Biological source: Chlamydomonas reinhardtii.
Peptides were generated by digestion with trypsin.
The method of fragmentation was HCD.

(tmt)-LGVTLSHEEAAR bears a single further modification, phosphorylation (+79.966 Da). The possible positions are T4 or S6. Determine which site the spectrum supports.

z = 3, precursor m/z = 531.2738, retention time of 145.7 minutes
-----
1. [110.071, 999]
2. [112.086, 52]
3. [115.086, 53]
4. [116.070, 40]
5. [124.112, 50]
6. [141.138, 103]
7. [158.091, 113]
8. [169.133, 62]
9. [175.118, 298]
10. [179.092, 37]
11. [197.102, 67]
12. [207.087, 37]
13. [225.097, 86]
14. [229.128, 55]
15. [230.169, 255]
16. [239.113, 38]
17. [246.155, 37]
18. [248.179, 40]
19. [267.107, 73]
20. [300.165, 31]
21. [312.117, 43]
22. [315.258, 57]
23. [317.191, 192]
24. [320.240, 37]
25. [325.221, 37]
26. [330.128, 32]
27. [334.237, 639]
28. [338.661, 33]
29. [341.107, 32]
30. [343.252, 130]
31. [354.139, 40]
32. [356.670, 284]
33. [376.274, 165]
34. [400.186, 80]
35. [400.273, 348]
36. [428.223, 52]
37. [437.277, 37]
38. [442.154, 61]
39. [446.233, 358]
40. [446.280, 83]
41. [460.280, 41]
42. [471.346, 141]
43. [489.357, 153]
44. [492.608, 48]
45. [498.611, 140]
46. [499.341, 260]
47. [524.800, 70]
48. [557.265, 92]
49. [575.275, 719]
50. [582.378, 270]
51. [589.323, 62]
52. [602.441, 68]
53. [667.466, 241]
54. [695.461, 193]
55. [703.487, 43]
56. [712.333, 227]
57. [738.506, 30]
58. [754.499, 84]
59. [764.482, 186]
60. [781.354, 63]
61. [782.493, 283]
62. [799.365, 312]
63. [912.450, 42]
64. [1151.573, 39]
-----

The site that agrees with y(7)^2 at 400.186, y(7) at 799.365 and y(8) at 912.450 is T4 and not S6. (tmt)-LGVT(ph)LSHEEAAR, with T4 as the site.

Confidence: 99%
Ions assigned: 175.12 y(1), 246.16 y(2), 317.19 y(3), 446.23 y(4), 575.28 y(5), 712.33 y(6), 356.67 y(6)^2, 799.37 y(7), 400.19 y(7)^2, 912.45 y(8), 343.25 b(1), 400.27 b(2), 499.34 b(3), 158.09 y(1)-NH3, 229.13 y(2)-NH3, 300.17 y(3)-NH3, 428.22 y(4)-H2O, 557.27 y(5)-H2O, 781.35 y(7)-H2O, 1151.57 y(11)-H3PO4, 582.38 b(4)-H3PO4, 695.46 b(5)-H3PO4, 782.49 b(6)-H3PO4, 460.28 b(7)-H3PO4^2, 524.80 b(8)-H3PO4^2, 589.32 b(9)-H3PO4^2, 315.26 a(1), 471.35 a(3), 498.61 prec-H3PO4^3, 197.10 int(SH-CO), 207.09 int(SH-H2O), 225.10 int(SH), 239.11 int(HE-CO), 267.11 int(HE), 312.12 int(EEA-H2O), 330.13 int(EEA), 354.14 int(SHE), 110.07 Imm-H, 112.09 Imm-R-NH3, 230.17 tag ion